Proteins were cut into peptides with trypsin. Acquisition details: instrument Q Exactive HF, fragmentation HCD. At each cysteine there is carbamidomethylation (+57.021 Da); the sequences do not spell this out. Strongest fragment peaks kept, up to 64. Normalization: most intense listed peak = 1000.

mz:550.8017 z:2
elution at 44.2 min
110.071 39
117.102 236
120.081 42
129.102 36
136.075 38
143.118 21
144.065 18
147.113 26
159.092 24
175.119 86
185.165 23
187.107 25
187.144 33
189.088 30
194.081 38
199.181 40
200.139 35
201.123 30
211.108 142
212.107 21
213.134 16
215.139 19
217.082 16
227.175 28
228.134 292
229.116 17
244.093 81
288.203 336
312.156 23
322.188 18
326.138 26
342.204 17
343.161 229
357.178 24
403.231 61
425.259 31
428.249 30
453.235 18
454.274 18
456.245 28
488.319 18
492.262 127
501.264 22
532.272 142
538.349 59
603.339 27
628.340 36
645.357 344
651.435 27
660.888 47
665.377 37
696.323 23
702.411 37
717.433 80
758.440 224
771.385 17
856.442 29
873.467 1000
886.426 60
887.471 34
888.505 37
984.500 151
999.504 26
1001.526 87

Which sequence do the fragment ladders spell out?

Precursor m/z 550.8017 at 2+ works out to 1099.589 Da neutral mass.

Take water plus a proton (19.018) as the start and read the y series from the C-terminus:
y1 175.119: +156.101 = R
y2 288.203: +113.084 = L/I
y3 403.231: +115.028 = D
y4 532.272: +129.041 = E
y5 645.357: +113.085 = L/I
y6 758.440: +113.083 = L/I
y7 873.467: +115.027 = D
y8 1001.526: +128.059 = Q
Remainder from the last y ion to MH+: 99.07 = V

b ladder, read from the N-terminal end, beginning with a proton (1.007):
b2 228.134: +227.127 = possibly A + R, or L/I + N, or Q + V (order not shown)
b3 343.161: +115.027 = D
b4 456.245: +113.084 = L/I

The match is VQDILEDLR (calculated mass 1099.587 Da). Caveat: nothing in these steps tells L from I.

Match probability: 0.99
Ions assigned:
* 175.119 = y1
* 199.181 = internal-IL-CO
* 200.139 = a2
* 201.123 = internal-DI-CO
* 211.108 = b2-NH3
* 227.175 = internal-IL
* 228.134 = b2
* 229.116 = internal-DI
* 244.093 = internal-QD
* 288.203 = y2
* 326.138 = b3-NH3
* 342.204 = internal-DIL
* 343.161 = b3
* 357.178 = internal-QDI
* 403.231 = y3
* 428.249 = a4
* 456.245 = b4
* 492.262 = y8-H2O++
* 501.264 = y8++
* 532.272 = y4
* 645.357 = y5
* 758.440 = y6
* 856.442 = y7-NH3
* 873.467 = y7
* 984.500 = y8-NH3
* 1001.526 = y8
Probable co-eluting peptide: DTLTRPSDIIIHLR, charge 3, m/z 550.65; its peaks: b2 217.082, y3 425.259, y4 538.349, b8 886.426, b9 999.504